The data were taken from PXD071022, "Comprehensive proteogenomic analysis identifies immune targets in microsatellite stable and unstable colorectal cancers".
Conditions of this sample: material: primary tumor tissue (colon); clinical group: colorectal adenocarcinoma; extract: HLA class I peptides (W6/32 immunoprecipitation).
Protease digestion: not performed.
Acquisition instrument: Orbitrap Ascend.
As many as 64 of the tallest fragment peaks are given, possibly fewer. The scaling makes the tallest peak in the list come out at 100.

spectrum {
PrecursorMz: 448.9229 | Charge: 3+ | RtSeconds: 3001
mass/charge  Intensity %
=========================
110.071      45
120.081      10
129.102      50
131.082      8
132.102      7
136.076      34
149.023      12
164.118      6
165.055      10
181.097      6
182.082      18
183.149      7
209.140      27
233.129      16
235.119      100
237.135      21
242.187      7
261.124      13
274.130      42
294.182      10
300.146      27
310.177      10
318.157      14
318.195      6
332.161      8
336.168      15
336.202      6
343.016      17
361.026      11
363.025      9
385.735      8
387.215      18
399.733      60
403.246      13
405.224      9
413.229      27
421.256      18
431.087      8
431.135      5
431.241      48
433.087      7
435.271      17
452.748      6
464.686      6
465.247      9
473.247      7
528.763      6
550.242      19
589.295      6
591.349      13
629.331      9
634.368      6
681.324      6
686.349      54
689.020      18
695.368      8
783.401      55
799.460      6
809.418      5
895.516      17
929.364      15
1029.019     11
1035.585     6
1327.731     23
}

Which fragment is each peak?
- 110.071: immonium H
- 136.076: immonium Y
- 182.082: y1
- 209.140: a2
- 233.129: b4++
- 237.135: b2
- 310.177: y2
- 318.195: b3-H2O
- 332.161: b6-H2O++
- 336.202: b3
- 452.748: b8-H2O++
- 465.247: b4
- 681.324: b6
- 809.418: b7
- 1035.585: b9

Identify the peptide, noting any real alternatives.
HVVESEKLLKY
Certainty: 0.99

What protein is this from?
Tetratricopeptide repeat protein 39B (TTC39B, Q5VTQ0), residues 610 to 620.

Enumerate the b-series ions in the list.
b2, b3, b4, b6, b7 and b9.

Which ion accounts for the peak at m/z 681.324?
Ion b6 is the peak at m/z 681.324: the first 6 residues (HVVESE), charge 1+.

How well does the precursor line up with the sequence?
The mass error is +1.5 ppm, as the calculated m/z is 448.9222.